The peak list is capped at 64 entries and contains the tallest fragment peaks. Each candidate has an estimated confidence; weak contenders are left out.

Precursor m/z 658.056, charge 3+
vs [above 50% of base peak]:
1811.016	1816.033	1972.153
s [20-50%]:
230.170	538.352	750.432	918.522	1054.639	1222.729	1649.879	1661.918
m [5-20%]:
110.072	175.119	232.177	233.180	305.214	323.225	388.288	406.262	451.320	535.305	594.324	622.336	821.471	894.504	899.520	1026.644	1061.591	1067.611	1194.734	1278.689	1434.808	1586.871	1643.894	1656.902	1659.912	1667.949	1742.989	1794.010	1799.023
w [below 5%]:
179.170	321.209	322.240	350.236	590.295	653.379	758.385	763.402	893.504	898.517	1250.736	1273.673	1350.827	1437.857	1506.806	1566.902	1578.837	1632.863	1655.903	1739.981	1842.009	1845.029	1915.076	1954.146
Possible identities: {"(+304.21)-TESK(+304.21)PAPDSK(+304.21)": "99%"}
Modifications: a TMTpro tag on the N-terminus, a TMTpro tag on K4 and a TMTpro tag on K10
Chemical formula: C68[13C]21H149N15[15N]6O27
Cleavages seen: 9 of 9
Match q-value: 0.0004
From protein: 17S U2 SnRNP complex component HTATSF1 (HTATSF1, A0A9F2KW90)
Residues: 44-53
Taxon: Python bivittatus
Neutral mass: 1971.146 Da
Residues whose order the peaks leave open: none
Peak assignments: 305.214 = intact tag, 406.262 = b1, 451.320 = y1, 535.305 = b2, 538.352 = y2, 622.336 = b3, 653.379 = y3, 750.432 = y4, 821.471 = y5, 918.522 = y6, 1026.644 = a4, 1054.639 = b4, 1194.734 = a6, 1222.729 = b6, 1350.827 = y7, 1434.808 = b8, 1437.857 = y8, 1566.902 = y9, 1972.153 = p

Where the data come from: Biological source: Python bivittatus. Conditions of this sample: material: heart ventricle tissue; mixed: pooled feeding timepoints (TMT multiplex). Cleavage enzyme: trypsin. The mass spectrometer was Q Exactive HF-X. Multiply charged fragments may be listed at their singly charged m/z, since the data were charge-deconvoluted.